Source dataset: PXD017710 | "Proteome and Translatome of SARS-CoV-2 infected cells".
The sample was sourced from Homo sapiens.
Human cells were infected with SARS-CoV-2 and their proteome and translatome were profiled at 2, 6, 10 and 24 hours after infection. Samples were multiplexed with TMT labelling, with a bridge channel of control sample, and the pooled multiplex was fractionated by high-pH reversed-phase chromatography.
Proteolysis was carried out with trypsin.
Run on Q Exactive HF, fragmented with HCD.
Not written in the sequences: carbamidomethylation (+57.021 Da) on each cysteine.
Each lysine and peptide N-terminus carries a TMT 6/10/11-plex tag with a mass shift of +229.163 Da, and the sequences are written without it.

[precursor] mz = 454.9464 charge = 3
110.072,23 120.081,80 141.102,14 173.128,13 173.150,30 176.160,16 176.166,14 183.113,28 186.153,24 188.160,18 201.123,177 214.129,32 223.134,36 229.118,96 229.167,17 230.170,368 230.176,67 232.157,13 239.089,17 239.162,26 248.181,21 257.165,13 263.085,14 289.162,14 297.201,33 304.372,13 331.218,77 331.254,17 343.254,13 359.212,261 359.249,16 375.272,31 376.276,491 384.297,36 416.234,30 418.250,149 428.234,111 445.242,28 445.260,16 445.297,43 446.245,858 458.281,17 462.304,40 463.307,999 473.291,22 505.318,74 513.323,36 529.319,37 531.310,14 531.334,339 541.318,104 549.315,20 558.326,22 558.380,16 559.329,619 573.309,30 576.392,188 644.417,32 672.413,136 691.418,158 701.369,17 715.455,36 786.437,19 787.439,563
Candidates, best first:
* ESILDLSK (0.99)
Calculated mass: 1361.8172 Da
Error: +0.1 ppm
Intensity explained: 84%
Bonds covered: 7 of 7
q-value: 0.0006
Protein match: U6 snRNA-associated Sm-like protein LSm7 (LSM7, Q9UK45)
Residues: 10-17
Organism: Homo sapiens
Precursor neutral mass: 1361.817 Da
Stretches of unproven order: none
Labelled peaks: 463.307 y2 | 446.245 b2 | 559.329 b3 | 787.439 b5 | 376.276 y1 | 230.170 tag ion | 531.334 a3 | 359.212 b1 | 576.392 y3 | 201.123 SI internal | 691.418 y4 | 418.250 a2 | 672.413 b4 | 428.234 b2-H2O | 541.318 b3-H2O | 229.118 LD internal | 331.218 a1 | 445.297 y2-H2O | 644.417 a4 | 183.113 SI-H2O internal | 359.249 y1-NH3 | 558.380 y3-H2O | 232.157 y2^2 | 173.128 SI-CO internal